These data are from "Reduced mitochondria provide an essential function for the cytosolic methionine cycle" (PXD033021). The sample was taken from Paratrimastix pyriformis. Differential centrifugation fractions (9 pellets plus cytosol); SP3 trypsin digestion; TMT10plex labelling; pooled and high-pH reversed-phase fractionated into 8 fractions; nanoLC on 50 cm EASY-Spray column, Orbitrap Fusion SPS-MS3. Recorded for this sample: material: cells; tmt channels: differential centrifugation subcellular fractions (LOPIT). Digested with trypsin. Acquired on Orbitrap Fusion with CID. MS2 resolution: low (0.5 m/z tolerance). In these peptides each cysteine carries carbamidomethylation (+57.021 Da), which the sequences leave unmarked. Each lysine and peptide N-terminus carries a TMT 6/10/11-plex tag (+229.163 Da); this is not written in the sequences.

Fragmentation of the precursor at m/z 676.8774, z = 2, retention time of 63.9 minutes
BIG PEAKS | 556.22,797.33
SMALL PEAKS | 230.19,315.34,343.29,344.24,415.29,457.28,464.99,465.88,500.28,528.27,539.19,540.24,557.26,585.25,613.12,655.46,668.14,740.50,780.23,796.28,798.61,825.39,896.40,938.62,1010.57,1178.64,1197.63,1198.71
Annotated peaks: 556.22 y5; 825.39 y8 +GPD; 1010.57 y10 +NA; 343.29 b1 +L; 457.28 b2 +N; 528.27 b3 +A; 585.25 b4 +G; 797.33 b6 +PD; 1178.64 b10; 539.19 y5-NH3; 780.23 b6-NH3; 500.28 a3
Assignment: LNAGPDPNAVR
Confidence: confident
Modified residues: only the fixed ones
Calculated mass: 1351.7411 Da
Precursor mass error: -0.6 ppm
Backbone bonds with an ion: 6 of 10
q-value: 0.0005
Protein match: tRNA (guanine(9)-N(1))-methyltransferase (PAPYR_9382, A0ABQ8UDA8)
Protein's organism: Paratrimastix pyriformis
Precursor neutral mass: 1351.740 Da
Residues whose order the peaks leave open: P5-D6, P7-V10